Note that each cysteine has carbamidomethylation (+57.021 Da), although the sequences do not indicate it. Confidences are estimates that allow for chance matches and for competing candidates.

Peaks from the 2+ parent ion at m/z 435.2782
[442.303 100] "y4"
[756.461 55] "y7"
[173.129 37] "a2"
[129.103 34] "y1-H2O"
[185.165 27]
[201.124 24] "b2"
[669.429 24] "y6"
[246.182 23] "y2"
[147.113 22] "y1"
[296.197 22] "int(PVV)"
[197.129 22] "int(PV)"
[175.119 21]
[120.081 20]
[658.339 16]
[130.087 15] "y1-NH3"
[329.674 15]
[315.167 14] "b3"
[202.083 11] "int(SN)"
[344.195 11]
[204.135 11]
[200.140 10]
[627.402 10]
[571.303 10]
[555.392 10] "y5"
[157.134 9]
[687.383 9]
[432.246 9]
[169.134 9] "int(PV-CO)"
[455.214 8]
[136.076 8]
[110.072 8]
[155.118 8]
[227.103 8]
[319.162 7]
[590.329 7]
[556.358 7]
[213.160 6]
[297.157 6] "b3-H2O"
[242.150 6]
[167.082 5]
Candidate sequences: {"LSNIPVVK": 0.99}
Modifications: none
Precursor mass error: +4.2 ppm
Share of listed intensity explained: 63%
Cleavages seen: 6 of 7
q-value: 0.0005
Neutral mass: 868.542 Da

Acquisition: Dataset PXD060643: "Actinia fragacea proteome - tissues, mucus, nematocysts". The sample originates from Actinia fragacea. Experimental condition: extract: SDT buffer protein extract, trypsin digest. The protease used was trypsin. MS instrument: Q Exactive HF | fragmentation: HCD.